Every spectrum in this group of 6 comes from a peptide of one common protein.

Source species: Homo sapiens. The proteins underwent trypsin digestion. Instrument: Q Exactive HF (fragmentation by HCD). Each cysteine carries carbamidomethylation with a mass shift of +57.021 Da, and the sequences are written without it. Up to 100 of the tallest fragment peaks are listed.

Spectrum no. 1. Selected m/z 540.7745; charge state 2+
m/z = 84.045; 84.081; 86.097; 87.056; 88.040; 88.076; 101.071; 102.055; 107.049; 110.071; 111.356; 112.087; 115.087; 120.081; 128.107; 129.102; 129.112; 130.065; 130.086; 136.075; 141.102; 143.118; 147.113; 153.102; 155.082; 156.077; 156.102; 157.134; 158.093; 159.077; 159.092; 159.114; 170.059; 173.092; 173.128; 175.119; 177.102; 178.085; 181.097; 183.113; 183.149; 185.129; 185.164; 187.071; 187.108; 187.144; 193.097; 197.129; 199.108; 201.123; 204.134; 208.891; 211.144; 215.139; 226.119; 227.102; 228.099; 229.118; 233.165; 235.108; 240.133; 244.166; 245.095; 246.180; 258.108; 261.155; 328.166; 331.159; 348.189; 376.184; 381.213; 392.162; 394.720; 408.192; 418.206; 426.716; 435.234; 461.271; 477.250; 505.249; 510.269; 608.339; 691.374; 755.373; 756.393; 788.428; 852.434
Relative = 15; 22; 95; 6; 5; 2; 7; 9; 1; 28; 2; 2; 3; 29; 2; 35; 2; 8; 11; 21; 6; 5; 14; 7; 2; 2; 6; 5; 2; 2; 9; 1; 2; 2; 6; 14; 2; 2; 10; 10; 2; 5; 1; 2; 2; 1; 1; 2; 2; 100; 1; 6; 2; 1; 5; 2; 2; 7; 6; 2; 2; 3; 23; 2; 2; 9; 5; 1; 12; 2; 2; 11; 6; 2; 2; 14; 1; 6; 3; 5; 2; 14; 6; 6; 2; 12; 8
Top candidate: DLPM[+15.9949]FLSNK
Certainty: 99%
Peak identities:
ion	m/z
a2	201.12
L/I immonium	86.10
y1-H2O	129.10
F immonium	120.08
internal-PM[+15.9949]	245.10
K-NH3 immonium	84.08
y5	608.34
y1	147.11
y7²⁺	426.72
y3	348.19
y7-CH4SO	788.43
internal-PM[+15.9949]F	392.16
y1-NH3	130.09
y2	261.16
y7	852.43
b2	229.12
y7-CH4SO²⁺	394.72
N immonium	87.06
y6-CH4SO	691.37
y6	755.37
y4	461.27
internal-LPM[+15.9949]F	505.25
a1	88.04
internal-LP-CO	183.15
y7-NH3²⁺	418.21
b7-CH4SO	756.39
internal-M[+15.9949]FL	408.19
internal-LP	211.14
y3-NH3	331.16

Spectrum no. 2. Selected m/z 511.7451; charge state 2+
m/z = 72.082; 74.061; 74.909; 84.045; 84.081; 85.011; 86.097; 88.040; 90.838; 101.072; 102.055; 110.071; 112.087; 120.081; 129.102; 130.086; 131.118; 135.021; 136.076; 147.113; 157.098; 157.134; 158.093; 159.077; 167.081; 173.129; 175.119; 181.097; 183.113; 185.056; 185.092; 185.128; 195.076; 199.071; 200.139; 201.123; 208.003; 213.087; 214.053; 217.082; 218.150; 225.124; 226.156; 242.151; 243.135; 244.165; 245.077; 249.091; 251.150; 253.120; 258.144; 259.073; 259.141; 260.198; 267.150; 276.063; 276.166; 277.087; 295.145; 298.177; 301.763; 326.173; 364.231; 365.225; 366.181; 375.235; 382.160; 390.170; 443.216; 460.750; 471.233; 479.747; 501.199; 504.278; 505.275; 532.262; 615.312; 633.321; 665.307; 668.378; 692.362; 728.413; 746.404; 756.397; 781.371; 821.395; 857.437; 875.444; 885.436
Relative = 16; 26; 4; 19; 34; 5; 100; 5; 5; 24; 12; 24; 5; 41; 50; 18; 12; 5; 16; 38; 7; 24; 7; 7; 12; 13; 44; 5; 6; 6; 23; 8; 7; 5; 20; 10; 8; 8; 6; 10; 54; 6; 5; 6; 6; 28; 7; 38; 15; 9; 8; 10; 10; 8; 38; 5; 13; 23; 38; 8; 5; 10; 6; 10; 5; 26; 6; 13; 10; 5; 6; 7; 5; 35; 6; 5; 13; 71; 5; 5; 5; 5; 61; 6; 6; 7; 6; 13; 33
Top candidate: M[+15.9949]ELEEVTR
Certainty: 99%
Peak identities:
ion	m/z
L/I immonium	86.10
y5	633.32
y6	746.40
y1	175.12
a2	249.09
y4	504.28
y3	375.24
T immonium	74.06
b2	277.09
E-H2O immonium	84.05
V immonium	72.08
y7	875.44
b3	390.17
y5-H2O	615.31
y2	276.17
E immonium	102.06
y2-NH3	259.14
b3-CH4SO	326.17
b2-H2O	259.07
b2-CH4SO	213.09
precursor-CH4SO²⁺	479.75
y1-NH3	158.09
y7-H2O	857.44
b4-H2O	501.20
R-NH3 immonium	112.09

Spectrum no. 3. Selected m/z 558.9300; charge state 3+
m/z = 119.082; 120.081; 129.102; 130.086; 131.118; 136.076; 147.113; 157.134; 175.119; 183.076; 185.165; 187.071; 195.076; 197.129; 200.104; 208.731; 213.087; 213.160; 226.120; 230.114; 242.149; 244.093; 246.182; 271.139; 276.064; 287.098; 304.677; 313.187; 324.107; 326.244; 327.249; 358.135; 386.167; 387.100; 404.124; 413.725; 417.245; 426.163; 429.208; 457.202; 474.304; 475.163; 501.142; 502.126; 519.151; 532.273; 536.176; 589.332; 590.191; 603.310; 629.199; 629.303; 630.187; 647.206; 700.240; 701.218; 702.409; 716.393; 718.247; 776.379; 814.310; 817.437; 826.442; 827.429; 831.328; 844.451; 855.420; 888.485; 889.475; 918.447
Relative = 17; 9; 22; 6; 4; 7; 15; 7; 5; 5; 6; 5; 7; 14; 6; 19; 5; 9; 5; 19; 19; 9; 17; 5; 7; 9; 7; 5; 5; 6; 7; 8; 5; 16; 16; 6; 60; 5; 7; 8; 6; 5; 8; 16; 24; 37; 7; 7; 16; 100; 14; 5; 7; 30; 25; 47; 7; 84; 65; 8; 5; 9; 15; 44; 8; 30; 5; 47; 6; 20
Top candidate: QDCDQALQLADGNVK
Certainty: 99%
Peak identities:
ion	m/z
y6	603.31
y7	716.39
b6	718.25
y4	417.25
b6-NH3	701.22
y8-NH3	827.43
y5	532.27
b5	647.21
y8	844.45
b6-H2O	700.24
b4	519.15
y1-H2O	129.10
internal-LQ	242.15
y2	246.18
b3-NH3	387.10
b3	404.12
b4-NH3	502.13
y8-H2O	826.44
y1	147.11
b5-H2O	629.20
internal-DGN	287.10
b2	244.09
internal-ADGN	358.14
b7	831.33
b4-H2O	501.14
internal-DC	276.06
b5-NH3	630.19
y8-H2O²⁺	413.73
y1-NH3	130.09
internal-QA	200.10
internal-DGNV	386.17
internal-CDQA	475.16
internal-GNV	271.14
internal-QAL	313.19
b7-NH3	814.31
internal-AD	187.07

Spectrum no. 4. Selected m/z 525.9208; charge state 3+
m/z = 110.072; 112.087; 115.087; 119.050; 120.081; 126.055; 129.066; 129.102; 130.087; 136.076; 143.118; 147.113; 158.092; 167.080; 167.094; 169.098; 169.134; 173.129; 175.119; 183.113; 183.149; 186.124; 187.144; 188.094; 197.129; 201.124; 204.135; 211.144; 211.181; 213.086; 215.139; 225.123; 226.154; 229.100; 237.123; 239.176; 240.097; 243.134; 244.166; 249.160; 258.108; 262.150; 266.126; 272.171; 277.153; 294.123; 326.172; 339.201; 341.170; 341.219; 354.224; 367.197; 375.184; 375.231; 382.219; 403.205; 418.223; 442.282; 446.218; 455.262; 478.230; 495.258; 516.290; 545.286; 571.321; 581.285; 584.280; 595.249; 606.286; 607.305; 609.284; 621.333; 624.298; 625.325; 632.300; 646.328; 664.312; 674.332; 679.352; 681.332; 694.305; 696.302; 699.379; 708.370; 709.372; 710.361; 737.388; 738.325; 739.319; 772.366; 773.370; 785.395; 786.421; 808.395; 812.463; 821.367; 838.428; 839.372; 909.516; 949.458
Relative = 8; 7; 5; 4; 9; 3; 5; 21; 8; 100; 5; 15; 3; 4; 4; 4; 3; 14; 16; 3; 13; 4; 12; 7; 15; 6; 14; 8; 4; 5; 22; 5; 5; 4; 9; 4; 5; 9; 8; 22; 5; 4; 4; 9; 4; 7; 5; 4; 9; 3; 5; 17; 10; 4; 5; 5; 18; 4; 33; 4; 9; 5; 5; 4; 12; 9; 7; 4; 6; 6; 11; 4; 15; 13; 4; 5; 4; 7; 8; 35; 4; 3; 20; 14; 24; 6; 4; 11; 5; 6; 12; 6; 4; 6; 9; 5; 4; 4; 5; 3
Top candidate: RAM[+15.9949]AYETLEQYGK
Certainty: 99%
Peak identities:
ion	m/z
Y immonium	136.08
b4	446.22
y1-H2O	129.10
a4	418.22
y3	367.20
y5	624.30
y1	147.11
y2	204.14
b6	738.33
b5	609.28
b3	375.18
a5	581.29
y4-NH3	478.23
y1-NH3	130.09
b3²⁺	188.09
R-NH3 immonium	112.09
b6-CH4SO	674.33
y5-H2O	606.29
y4	495.26
b7-H2O	821.37
b4-CH4SO	382.22
y2-H2O	186.12
y6	737.39
y7	838.43
b7	839.37
b5-CH4SO	545.29
y8-H2O	949.46

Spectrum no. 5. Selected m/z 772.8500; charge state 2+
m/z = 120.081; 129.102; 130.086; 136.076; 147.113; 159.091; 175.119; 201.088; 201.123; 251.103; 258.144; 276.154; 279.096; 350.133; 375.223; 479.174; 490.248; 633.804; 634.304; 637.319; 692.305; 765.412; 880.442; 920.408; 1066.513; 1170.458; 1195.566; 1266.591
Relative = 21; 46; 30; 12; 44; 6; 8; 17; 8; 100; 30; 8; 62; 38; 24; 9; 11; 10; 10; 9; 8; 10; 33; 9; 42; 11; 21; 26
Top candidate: DYAEWDKFDVEK
Certainty: 99%
Peak identities:
ion	m/z
a2	251.10
b2	279.10
y1-H2O	129.10
y1	147.11
y8	1066.51
b3	350.13
y7	880.44
y2-H2O	258.14
y1-NH3	130.09
y10	1266.59
y3	375.22
y9	1195.57
F immonium	120.08
internal-AE	201.09
Y immonium	136.08
y4	490.25
b9	1170.46
y6	765.41
y10²⁺ M+1	634.30
y10²⁺	633.80
y5	637.32
b4	479.17
y2	276.15
W immonium	159.09

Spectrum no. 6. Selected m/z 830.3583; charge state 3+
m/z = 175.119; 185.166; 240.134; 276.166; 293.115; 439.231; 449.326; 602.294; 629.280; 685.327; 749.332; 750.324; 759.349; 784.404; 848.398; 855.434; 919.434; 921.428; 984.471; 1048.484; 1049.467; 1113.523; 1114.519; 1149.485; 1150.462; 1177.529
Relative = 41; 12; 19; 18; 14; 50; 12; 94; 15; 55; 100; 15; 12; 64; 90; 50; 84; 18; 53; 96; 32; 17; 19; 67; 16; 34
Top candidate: EKGNEAFNSGDYEEAVM[+15.9949]YYTR
Certainty: 99%
Peak identities:
ion	m/z
y5	749.33
y8	1048.48
y4	602.29
y6	848.40
y7	919.43
b11	1149.49
y6-CH4SO	784.40
y5-CH4SO	685.33
y3	439.23
y7-CH4SO	855.43
y1	175.12
y9	1177.53
y9-CH4SO M+1	1114.52
b2-H2O	240.13
y2	276.17
y9-CH4SO	1113.52
internal-YE	293.12

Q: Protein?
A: Sperm-associated antigen 1 (SPAG1, Q07617).

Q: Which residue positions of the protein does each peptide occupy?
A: DYAEWDKFDVEK (157-168), EKGNEAFNSGDYEEAVMYYTR (214-234), RAMAYETLEQYGK (527-539), QDCDQALQLADGNVK (678-692), MELEEVTR (729-736), DLPMFLSNK (836-844).

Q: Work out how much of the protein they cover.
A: covered=78; length=926 residues; coverage=8%